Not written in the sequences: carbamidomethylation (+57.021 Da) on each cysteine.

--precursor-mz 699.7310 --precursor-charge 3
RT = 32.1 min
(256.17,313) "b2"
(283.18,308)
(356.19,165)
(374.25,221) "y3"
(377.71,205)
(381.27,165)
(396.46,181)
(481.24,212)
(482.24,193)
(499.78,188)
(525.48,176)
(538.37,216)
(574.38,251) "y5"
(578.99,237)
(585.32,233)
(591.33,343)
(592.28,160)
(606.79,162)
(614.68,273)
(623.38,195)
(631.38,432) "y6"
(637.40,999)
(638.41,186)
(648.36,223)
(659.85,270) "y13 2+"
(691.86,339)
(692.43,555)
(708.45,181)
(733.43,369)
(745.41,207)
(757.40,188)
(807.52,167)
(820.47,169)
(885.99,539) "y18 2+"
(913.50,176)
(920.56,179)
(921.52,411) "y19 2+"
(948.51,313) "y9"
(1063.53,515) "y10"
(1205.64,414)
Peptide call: [Carbamyl]-IVAPGKGILAADESTGSIAKR
Confidence: 0.35
Observed mass: 2096.171 Da

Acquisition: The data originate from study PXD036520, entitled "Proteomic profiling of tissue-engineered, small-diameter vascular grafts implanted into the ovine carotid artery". Taxon: Ovis aries. Proteomic profiling of biodegradable small-diameter tissue-engineered vascular grafts explanted from the sheep carotid artery after long-term implantation, to find molecular signatures of graft remodelling or failure. Grafts are compared with intact contralateral carotid arteries from the same animals. Digest: trypsin. Spectrometer: timsTOF Pro.